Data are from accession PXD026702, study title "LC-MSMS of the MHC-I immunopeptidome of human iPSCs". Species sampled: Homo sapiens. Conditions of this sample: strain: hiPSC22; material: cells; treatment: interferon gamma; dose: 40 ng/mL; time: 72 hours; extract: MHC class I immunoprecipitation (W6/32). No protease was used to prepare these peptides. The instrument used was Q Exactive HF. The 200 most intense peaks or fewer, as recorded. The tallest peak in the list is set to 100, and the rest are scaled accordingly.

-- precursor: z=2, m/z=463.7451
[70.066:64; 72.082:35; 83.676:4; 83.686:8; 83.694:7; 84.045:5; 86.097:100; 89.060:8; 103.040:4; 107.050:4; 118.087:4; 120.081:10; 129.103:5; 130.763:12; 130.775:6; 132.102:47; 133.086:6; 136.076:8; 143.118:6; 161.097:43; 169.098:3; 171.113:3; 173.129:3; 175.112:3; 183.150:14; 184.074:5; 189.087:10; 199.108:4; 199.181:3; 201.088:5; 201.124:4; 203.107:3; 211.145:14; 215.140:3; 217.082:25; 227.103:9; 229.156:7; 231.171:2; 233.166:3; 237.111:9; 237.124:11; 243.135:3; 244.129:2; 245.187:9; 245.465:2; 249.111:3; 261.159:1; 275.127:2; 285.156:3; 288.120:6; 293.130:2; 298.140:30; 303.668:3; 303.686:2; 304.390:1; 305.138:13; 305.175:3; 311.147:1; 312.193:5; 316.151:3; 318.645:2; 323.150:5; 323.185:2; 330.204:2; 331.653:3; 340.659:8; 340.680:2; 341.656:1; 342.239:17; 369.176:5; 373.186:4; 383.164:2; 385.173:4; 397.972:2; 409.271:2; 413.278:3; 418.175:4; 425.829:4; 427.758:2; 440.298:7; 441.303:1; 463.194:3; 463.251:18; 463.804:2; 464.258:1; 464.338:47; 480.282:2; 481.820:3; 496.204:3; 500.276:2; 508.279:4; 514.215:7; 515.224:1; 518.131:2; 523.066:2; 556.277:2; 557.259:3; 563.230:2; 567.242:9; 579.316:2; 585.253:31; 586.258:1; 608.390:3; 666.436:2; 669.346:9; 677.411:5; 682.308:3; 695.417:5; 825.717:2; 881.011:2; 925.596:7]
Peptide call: SEAPEAPLL
How sure: confident
PTMs: none
Chemical formula: C41H67N9O15
Theoretical neutral mass: 925.4757 Da
Explained intensity: 48%
Bonds covered: 7 of 8
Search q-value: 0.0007
Protein: Zinc finger protein 296 (ZNF296, Q8WUU4)
Species: Homo sapiens
Neutral mass: 925.476 Da
Ions assigned:
132.102	y1
245.187	y2
342.239	y3
413.278	y4
217.082	b2
288.120	b3
385.173	b4
514.215	b5
585.253	b6
682.308	b7
496.204	b5-H2O
567.242	b6-H2O
189.087	a2
557.259	a6
169.098	internal AP
183.150	internal PL-CO
199.108	internal PE-CO
201.088	internal EA
211.145	internal PL
227.103	internal PE
298.140	internal EAP
369.176	internal APEA
508.279	internal PEAPL
70.066	imm. P
84.045	imm. E-H2O
86.097	imm. L/I
586.258	b6 isotope